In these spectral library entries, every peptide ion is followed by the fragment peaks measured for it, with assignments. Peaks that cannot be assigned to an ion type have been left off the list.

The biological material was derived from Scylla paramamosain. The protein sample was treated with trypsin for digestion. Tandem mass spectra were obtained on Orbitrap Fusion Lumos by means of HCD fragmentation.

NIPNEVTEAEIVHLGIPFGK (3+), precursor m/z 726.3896
102.055 Th / 60 = imm(E)
110.071 Th / 426 = imm(H)
120.081 Th / 270 = imm(F)
129.102 Th / 189 = y1-18
130.086 Th / 54 = y1-17
147.113 Th / 96 = y1
186.124 Th / 74 = y2-18
200.139 Th / 999 = a2
204.134 Th / 277 = y2
228.134 Th / 114 = b2
268.166 Th / 226 = internal GIP
302.135 Th / 61 = internal TEA
302.150 Th / 63 = internal PFG
308.172 Th / 77 = internal HLG
325.151 Th / 49 = internal NEV-18
341.146 Th / 575 = internal PNE
343.161 Th / 109 = internal NEV
350.219 Th / 64 = internal IVH
351.203 Th / 299 = y3
381.250 Th / 102 = internal LGIP
407.241 Th / 54 = internal VHLG
421.256 Th / 133 = internal HLGI
430.245 Th / 63 = y4-18
431.177 Th / 90 = internal TEAE
440.213 Th / 133 = internal PNEV
448.255 Th / 759 = y4
618.360 Th / 135 = y6
731.444 Th / 126 = y7
868.503 Th / 180 = y8
967.571 Th / 93 = y9
1280.738 Th / 55 = y12
1510.829 Th / 69 = y14
Estimated probability: 99%